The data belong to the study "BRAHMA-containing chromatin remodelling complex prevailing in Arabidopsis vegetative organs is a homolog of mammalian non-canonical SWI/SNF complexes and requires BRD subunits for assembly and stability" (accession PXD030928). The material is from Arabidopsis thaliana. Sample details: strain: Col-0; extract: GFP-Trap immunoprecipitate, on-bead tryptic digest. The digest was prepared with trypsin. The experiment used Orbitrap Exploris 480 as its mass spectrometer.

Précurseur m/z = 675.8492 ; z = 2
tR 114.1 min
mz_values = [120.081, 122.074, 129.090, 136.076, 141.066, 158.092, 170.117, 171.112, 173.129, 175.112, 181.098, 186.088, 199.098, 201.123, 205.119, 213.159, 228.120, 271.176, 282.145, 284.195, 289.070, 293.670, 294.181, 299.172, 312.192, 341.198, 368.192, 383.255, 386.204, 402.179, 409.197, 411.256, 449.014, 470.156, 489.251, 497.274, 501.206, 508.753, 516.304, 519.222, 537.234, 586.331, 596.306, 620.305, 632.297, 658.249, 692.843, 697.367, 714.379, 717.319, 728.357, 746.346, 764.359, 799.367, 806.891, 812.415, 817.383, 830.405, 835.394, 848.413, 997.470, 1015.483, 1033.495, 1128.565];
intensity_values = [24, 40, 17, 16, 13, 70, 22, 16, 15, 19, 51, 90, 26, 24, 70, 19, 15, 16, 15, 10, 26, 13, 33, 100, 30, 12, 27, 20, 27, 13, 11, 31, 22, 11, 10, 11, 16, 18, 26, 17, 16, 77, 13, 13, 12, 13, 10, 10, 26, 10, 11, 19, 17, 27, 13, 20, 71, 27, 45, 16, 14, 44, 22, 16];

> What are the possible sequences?
1. NALSFSGSAPTLVS (confident)

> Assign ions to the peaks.
* 120.081 = immonium F
* 158.092 = a2
* 173.129 = internal LS-CO
* 186.088 = b2
* 201.123 = internal LS
* 205.119 = y2
* 213.159 = internal LV
* 271.176 = a3
* 282.145 = b3-NH3
* 294.181 = internal PTL-H2O
* 299.172 = b3
* 312.192 = internal PTL
* 368.192 = b4-H2O
* 386.204 = b4
* 516.304 = y5
* 620.305 = b6
* 746.346 = b8-H2O
* 764.359 = b8
* 817.383 = b9-H2O
* 835.394 = b9
* 1015.483 = b11-H2O
* 1033.495 = b11
* 1128.565 = b12-H2O

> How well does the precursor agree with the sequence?
The computed m/z is 675.8486; the error is therefore +0.9 ppm.

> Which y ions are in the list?
y2 and y5.